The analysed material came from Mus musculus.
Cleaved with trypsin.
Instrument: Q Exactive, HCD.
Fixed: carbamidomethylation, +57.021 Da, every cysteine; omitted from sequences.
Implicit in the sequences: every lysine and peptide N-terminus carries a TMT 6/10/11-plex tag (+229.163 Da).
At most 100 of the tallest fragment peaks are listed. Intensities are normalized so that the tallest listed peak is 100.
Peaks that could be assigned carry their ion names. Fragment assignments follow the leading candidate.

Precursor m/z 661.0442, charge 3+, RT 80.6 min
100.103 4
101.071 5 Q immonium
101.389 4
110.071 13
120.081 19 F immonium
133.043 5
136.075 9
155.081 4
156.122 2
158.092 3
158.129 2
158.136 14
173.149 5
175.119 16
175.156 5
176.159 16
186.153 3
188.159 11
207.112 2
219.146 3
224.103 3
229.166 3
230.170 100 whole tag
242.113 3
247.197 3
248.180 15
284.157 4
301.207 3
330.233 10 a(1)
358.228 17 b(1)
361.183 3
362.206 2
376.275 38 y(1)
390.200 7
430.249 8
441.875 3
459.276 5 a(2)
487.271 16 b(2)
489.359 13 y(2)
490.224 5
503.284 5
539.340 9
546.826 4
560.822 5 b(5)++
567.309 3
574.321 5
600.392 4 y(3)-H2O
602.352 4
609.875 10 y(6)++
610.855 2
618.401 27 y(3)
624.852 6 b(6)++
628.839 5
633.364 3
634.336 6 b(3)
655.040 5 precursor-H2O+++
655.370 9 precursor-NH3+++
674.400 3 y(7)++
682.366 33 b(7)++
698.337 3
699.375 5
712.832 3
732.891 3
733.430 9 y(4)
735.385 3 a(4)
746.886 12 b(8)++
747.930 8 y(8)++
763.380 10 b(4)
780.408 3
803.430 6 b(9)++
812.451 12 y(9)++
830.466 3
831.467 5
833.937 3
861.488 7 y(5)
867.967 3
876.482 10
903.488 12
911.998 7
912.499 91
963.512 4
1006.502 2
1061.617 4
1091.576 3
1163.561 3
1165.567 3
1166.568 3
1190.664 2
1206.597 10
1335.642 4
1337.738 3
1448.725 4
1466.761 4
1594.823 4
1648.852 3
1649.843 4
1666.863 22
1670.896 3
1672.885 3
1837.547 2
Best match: QEFEKQDELK
ID confidence: 0.99
Calculated monoisotopic mass: 1980.1136 Da; Mass error: -1.4 ppm; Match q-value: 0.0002; Residues whose order the peaks leave open: none